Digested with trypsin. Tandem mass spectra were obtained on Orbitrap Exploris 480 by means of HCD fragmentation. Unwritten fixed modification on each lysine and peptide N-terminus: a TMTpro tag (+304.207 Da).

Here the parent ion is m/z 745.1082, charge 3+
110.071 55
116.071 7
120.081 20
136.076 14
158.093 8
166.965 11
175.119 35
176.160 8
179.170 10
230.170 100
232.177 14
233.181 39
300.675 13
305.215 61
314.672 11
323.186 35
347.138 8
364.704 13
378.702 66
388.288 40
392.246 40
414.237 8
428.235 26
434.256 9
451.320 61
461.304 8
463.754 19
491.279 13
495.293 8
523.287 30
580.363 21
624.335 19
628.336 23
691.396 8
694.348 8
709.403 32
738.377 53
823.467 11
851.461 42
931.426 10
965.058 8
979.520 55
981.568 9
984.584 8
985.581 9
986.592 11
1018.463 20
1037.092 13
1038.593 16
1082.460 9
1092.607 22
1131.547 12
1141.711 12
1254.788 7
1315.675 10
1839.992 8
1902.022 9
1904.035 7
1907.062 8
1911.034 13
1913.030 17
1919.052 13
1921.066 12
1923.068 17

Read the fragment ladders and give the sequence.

The neutral mass of the precursor (m/z 745.1082, 3+) is 2232.303 Da.

With water plus a proton (19.018) as the starting point, the y ladder from the C-terminus reads:
y1 451.320: +432.302 = K(+304.21)
y2 580.363: +129.043 = E
y3 709.403: +129.040 = E
y4 1141.711: +432.308 = K(+304.21)
y5 1254.788: +113.077 = L/I
Gap between the last y ion and the whole peptide (MH+): 978.52 = an open gap

The b ladder begins at 1.007 (a proton) and is read from the N-terminus:
b1 392.246: +391.239 = S with the terminal +304.21
b2 523.287: +131.041 = M
b3 624.335: +101.048 = T
b4 738.377: +114.042 = N
b5 851.461: +113.084 = L/I
b6 979.520: +128.059 = Q
b7 1092.607: +113.087 = L/I

Calculated mass 2232.297 Da; matched peptide SMTNLQIKEEK. Telling L from I takes more than these masses.

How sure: high, 99%
Annotated peaks:
m/z 451.320: y1
m/z 580.363: y2
m/z 709.403: y3
m/z 1141.711: y4
m/z 1254.788: y5
m/z 392.246: b1
m/z 523.287: b2
m/z 624.335: b3
m/z 738.377: b4
m/z 851.461: b5
m/z 979.520: b6
m/z 1092.607: b7
m/z 691.396: y3-H2O
m/z 495.293: a2
m/z 823.467: a5
m/z 347.138: internal MTN
m/z 305.215: tag ion